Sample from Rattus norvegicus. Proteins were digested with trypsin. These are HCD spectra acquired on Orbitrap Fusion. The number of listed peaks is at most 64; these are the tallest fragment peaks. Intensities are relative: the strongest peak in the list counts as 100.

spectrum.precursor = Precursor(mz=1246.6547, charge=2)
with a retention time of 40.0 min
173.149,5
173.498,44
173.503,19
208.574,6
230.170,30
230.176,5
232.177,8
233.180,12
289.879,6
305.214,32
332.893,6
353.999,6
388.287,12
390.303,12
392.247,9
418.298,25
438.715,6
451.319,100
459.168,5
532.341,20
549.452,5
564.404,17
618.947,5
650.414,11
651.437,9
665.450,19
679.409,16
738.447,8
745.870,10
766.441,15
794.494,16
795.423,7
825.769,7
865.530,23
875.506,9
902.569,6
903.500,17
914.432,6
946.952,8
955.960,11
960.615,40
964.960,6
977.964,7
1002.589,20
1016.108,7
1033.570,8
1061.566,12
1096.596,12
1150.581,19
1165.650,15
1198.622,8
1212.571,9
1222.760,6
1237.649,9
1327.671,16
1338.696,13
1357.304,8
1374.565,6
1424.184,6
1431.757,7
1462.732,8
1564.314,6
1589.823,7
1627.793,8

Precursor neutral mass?
2491.295 Da, where the mass equals 2 times (m/z − 1.00728).

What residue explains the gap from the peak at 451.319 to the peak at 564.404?
The gap comes to 113.085. The residue that fits is leucine or isoleucine (L/I), residue mass 113.084.

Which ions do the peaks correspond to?
451.32 y1+, 564.40 y2+, 665.45 y3+, 794.49 y4+, 865.53 y5+, 1002.59 y6+, 1165.65 y7+, 1431.76 y9+, 1589.82 y11+, 418.30 b1+, 532.34 b2+, 679.41 b3+, 766.44 b4+, 903.50 b5+, 1061.57 b7+, 1198.62 b8+, 1327.67 b9+, 745.87 b10++, 1627.79 b11+, 914.43 b13++, 964.96 b14++, 955.96 b14-H2O++, 390.30 a1+, 738.45 a4+, 875.51 a5+, 1033.57 a7+, 1237.65 prec-H2O++, 305.21 cleaved tag

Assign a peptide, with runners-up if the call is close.
[TMTpro]-LNFSHGTHEYHAETIK[TMTpro] - very likely, 90%

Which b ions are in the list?
b1, b2, b3, b4, b5, b7, b8, b9, b10, b11, b13 and b14.